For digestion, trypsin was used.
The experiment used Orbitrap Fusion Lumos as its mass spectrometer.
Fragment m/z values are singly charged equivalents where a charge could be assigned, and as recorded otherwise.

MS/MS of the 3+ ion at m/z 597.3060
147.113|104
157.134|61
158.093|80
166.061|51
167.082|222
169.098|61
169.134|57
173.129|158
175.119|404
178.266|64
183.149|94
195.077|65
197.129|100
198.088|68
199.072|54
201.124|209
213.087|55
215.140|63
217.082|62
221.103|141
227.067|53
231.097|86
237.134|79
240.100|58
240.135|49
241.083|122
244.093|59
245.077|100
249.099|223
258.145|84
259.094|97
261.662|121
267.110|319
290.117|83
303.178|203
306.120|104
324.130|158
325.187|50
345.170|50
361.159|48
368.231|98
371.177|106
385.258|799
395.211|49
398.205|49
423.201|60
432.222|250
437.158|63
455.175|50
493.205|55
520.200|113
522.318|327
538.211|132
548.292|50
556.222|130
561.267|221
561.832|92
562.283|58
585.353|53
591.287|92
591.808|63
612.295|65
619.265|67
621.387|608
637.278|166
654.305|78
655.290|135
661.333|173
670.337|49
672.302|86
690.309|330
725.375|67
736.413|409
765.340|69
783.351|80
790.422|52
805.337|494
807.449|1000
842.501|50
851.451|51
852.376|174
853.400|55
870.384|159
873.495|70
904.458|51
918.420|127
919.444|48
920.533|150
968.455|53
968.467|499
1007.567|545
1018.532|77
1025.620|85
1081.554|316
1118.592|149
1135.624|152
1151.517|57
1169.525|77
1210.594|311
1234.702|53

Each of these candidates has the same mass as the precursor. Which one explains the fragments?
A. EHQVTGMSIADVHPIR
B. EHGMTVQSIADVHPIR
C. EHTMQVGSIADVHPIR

EHGMTVQSIADVHPIR, candidate B. Counting the matched b and y ions gives 14 for A, 19 for B and 13 for C.

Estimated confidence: very strong
Interpreted peaks:
175.119  y1
385.258  y3
522.318  y4
261.662  y4 2+
621.387  y5
736.413  y6
807.449  y7
920.533  y8
1007.567  y9
1135.624  y10
1234.702  y11
267.110  b2
324.130  b3
455.175  b4
556.222  b5
655.290  b6
783.351  b7
870.384  b8
1169.525  b11
158.093  y1-NH3
368.231  y3-NH3
790.422  y7-NH3
1118.592  y10-NH3
725.375  y13-NH3 2+
249.099  b2-H2O
306.120  b3-H2O
437.158  b4-H2O
538.211  b5-H2O
637.278  b6-H2O
765.340  b7-H2O
852.376  b8-H2O
1151.517  b11-H2O
173.129  int. TV-CO
201.124  int. TV
237.134  int. VH
290.117  int. GMT
423.201  int. ADVH